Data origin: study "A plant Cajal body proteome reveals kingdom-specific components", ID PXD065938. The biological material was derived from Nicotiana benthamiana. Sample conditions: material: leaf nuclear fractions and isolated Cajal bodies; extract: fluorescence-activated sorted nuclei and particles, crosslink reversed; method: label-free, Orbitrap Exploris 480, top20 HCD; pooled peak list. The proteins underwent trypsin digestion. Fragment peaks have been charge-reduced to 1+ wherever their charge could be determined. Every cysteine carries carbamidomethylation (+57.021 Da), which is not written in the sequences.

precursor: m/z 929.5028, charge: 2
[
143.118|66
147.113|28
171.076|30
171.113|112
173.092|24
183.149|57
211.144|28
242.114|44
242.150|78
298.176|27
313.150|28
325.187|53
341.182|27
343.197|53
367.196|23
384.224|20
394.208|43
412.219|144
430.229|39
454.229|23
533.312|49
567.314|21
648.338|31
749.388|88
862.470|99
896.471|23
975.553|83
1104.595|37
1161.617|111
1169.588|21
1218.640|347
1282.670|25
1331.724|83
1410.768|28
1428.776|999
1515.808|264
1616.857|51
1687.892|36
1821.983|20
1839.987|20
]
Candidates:
#1 AVATSPIGGEILTDCLIK (0.99)
PTMs: only the fixed ones
Formula: C81H140N20O27S
Theoretical neutral mass: 1856.9918 Da
Error: -0.4 ppm
Matched intensity: 90%
Bonds covered: 14 of 17
Peak assignments: 147.113 y1; 533.312 y4; 648.338 y5; 749.388 y6; 862.470 y7; 975.553 y8; 1104.595 y9; 1161.617 y10; 1218.640 y11; 1331.724 y12; 1428.776 y13; 1515.808 y14; 1616.857 y15; 1687.892 y16; 171.113 b2; 242.150 b3; 343.197 b4; 430.229 b5; 1410.768 y13-H2O; 325.187 b4-H2O; 412.219 b5-H2O; 143.118 a2; 173.092 internal-AT; 183.149 internal-PI-CO; 211.144 internal-PI; 298.176 internal-SPI; 454.229 internal-PIGGE; 567.314 internal-PIGGEI